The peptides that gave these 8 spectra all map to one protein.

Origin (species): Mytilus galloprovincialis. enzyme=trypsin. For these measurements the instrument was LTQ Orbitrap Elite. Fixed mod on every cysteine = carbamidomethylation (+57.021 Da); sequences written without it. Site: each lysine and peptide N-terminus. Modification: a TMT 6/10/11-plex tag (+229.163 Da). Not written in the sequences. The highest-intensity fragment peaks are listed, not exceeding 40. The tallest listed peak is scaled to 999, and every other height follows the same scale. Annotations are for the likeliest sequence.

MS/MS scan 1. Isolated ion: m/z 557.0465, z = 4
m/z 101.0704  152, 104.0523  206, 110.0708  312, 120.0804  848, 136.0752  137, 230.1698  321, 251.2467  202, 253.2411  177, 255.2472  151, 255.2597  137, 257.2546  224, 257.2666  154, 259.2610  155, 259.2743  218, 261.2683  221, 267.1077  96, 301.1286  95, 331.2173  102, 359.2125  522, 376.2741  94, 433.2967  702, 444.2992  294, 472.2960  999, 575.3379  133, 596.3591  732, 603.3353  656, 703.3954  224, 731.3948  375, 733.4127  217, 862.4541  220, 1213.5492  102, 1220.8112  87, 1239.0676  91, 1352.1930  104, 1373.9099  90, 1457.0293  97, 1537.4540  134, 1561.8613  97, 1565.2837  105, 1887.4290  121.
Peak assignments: 376.2741 = y1 +K | 433.2967 = y2 +G | 596.3591 = y3 +Y | 733.4127 = y4 +H | 862.4541 = y5 +E | 359.2125 = b1 +E | 472.2960 = b2 +L | 603.3353 = b3 +M | 731.3948 = b4 +Q | 331.2173 = a1 | 444.2992 = a2 | 575.3379 = a3 | 703.3954 = a4 | 267.1077 = internal EH | 301.1286 = internal HY | 101.0704 = Imm-Q | 104.0523 = Imm-M | 110.0708 = Imm-H | 120.0804 = Imm-F | 136.0752 = Imm-Y | 230.1698 = intact tag
Interpretation: ELMQFGVDTIEHYGK (0.99)

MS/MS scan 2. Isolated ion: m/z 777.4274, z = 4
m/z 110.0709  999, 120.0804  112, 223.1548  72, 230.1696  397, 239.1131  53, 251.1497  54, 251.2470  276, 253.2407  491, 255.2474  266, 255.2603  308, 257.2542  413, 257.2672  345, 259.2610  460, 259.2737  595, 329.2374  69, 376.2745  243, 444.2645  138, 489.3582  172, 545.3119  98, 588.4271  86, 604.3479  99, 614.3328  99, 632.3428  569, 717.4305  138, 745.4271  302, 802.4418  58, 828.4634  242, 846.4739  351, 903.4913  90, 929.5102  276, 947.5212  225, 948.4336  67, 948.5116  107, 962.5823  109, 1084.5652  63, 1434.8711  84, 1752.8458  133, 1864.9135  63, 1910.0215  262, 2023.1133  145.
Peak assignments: 376.2745 = y1 +K | 489.3582 = y2 +I | 588.4271 = y3 +V | 962.5823 = y7 | 1434.8711 = y9 +KD | 1910.0215 = y14 | 2023.1133 = y15 +L | 329.2374 = b1 +V | 444.2645 = b2 +D | 545.3119 = b3 +T | 632.3428 = b4 +S | 745.4271 = b5 +I | 846.4739 = b6 +T | 947.5212 = b7 +T | 614.3328 = b4-18 | 828.4634 = b6-18 | 929.5102 = b7-18 | 604.3479 = a4 | 717.4305 = a5 | 223.1548 = internal HL-28 | 239.1131 = internal TH | 251.1497 = internal HL | 110.0709 = Imm-H | 230.1696 = intact tag
Interpretation: VDTSITTHLGTSDDKDSVGMVIK (0.99)

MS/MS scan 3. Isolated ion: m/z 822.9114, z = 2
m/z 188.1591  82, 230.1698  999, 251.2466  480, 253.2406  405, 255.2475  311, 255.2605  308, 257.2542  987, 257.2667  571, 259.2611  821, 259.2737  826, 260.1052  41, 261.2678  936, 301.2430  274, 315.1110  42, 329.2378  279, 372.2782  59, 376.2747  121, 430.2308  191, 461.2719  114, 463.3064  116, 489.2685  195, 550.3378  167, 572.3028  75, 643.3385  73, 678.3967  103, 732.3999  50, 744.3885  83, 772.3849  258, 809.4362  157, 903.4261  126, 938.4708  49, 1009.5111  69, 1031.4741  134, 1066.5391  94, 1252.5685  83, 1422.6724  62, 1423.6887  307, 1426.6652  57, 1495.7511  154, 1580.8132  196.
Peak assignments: 376.2747 = y1 +K | 463.3064 = y2 +S | 550.3378 = y3 +S | 678.3967 = y4 +Q | 809.4362 = y5 +M | 938.4708 = y6 +E | 1009.5111 = y7 +A | 329.2378 = b1 +V | 489.2685 = b2 +C | 572.3028 = b3-64 | 643.3385 = b4-64 | 772.3849 = b5-64 | 903.4261 = b6-64 | 301.2430 = a1 | 461.2719 = a2 | 230.1698 = intact tag
Interpretation: VCM[Oxidation]AEMQSSK (0.99)

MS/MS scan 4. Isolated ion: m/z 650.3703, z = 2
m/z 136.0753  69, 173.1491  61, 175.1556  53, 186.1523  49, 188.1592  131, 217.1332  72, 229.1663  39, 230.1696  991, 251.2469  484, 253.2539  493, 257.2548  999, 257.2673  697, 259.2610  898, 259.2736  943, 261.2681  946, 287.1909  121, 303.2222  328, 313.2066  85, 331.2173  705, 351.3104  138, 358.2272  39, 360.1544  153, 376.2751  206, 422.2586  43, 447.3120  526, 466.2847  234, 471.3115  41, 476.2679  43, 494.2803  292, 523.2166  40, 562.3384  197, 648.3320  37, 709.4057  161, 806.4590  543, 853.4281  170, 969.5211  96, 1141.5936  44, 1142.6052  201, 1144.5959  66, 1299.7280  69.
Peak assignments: 376.2751 = y1 +K | 447.3120 = y2 +A | 562.3384 = y3 +D | 709.4057 = y4 +F | 806.4590 = y5 +P | 969.5211 = y6 +Y | 331.2173 = b1 +T | 494.2803 = b2 +Y | 853.4281 = b5 +PFD | 476.2679 = b2-18 | 303.2222 = a1 | 466.2847 = a2 | 1299.7280 = p | 360.1544 = internal PFD | 523.2166 = internal YPFD | 136.0753 = Imm-Y | 230.1696 = intact tag
Interpretation: TYPFDAK (0.99)

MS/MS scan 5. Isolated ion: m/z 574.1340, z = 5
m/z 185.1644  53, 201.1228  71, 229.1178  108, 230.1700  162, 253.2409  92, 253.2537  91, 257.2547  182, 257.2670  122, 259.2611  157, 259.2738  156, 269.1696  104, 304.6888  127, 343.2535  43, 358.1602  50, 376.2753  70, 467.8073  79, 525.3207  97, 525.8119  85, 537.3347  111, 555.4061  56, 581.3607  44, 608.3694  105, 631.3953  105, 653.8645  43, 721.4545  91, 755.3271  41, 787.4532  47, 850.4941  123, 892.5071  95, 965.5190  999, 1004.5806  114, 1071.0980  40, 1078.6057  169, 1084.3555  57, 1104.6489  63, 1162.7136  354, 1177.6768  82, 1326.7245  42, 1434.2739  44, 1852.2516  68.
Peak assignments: 376.2753 = y1 +K | 467.8073 = y4^2+ +SNK | 525.3207 = y5^2+ +D | 1162.7136 = y6 +I | 631.3953 = y7^2+ +V | 537.3347 = b3 +GLH | 269.1696 = b3^2+ | 608.3694 = b4 +A | 304.6888 = b4^2+ | 721.4545 = b5 +L | 850.4941 = b6 +E | 965.5190 = b7 +D | 1078.6057 = b8 +I | 1177.6768 = b9 +V | 653.8645 = b10^2+ +E | 201.1228 = internal DI-28 | 229.1178 = internal DI | 358.1602 = internal LED | 230.1700 = intact tag
Interpretation: GLHALEDIVEADIVIDSNKK (0.99)

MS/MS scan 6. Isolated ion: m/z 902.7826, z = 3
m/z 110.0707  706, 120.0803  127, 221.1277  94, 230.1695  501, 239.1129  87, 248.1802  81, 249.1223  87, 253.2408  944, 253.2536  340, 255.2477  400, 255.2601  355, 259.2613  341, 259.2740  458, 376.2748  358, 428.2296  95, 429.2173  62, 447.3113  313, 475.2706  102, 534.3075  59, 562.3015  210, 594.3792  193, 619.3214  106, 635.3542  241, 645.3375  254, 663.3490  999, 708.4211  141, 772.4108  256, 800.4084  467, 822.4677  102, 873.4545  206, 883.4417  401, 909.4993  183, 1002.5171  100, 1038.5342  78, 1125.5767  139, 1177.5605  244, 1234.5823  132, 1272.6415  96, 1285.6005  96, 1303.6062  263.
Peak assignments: 376.2748 = y1 +K | 447.3113 = y2 +A | 594.3792 = y3 +F | 708.4211 = y4 +N | 822.4677 = y5 +N | 909.4993 = y6 +S | 1038.5342 = y7 +E | 1125.5767 = y8 +S | 1272.6415 = y9 +F | 475.2706 = b3 +SAS | 562.3015 = b4 +S | 663.3490 = b5 +T | 800.4084 = b6 +H | 1177.5605 = b9 +TFE | 1234.5823 = b10 +G | 645.3375 = b5-18 | 883.4417 = b7-18 | 1303.6062 = b11-18 | 534.3075 = a4 | 635.3542 = a5 | 772.4108 = a6 | 221.1277 = internal TF-28 | 239.1129 = internal TH | 249.1223 = internal TF | 110.0707 = Imm-H | 120.0803 = Imm-F | 230.1695 = intact tag
Interpretation: SASSTHTFEGSIFSESNNFAK (0.99)

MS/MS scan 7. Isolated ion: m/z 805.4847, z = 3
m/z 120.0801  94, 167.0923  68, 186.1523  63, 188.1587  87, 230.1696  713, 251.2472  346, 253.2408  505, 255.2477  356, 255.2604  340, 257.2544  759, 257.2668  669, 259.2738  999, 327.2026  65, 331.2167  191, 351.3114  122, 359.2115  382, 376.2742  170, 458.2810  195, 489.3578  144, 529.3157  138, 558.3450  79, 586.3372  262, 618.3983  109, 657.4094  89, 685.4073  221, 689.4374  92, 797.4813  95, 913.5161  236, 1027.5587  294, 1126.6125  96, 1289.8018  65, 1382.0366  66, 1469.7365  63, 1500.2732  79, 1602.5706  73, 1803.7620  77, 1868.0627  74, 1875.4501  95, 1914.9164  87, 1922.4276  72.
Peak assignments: 376.2742 = y1 +K | 489.3578 = y2 +I | 618.3983 = y3 +E | 689.4374 = y4 +A | 359.2115 = b1 +E | 458.2810 = b2 +V | 529.3157 = b3 +A | 586.3372 = b4 +G | 685.4073 = b5 +V | 913.5161 = b7 +LD | 1027.5587 = b8 +N | 331.2167 = a1 | 558.3450 = a4 | 657.4094 = a5 | 327.2026 = internal NVL | 230.1696 = intact tag
Interpretation: EVAGVLDNVLEKAEIK (0.99)

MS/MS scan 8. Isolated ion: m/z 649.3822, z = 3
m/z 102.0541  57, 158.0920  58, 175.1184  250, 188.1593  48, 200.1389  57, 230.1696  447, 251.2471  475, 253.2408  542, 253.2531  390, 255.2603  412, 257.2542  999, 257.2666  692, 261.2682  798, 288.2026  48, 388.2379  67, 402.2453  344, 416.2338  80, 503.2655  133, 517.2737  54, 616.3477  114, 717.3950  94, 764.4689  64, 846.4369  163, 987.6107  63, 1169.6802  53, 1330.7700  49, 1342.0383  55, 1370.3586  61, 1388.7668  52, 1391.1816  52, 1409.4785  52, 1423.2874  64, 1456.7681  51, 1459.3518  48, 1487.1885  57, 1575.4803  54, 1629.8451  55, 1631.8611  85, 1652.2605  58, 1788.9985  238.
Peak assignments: 175.1184 = y1 +R | 288.2026 = y2 +L | 402.2453 = y3 +N | 517.2737 = y4 +D | 987.6107 = y6 +KL | 416.2338 = b2 +GE | 503.2655 = b3 +S | 616.3477 = b4 +L | 717.3950 = b5 +T | 846.4369 = b6 +E | 158.0920 = y1-17 | 388.2379 = a2 | 102.0541 = Imm-E | 230.1696 = intact tag
Interpretation: GESLTEIKLDNLR (0.99)

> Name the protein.
VWFD domain-containing protein (MGAL_10B075027, A0A8B6DL53).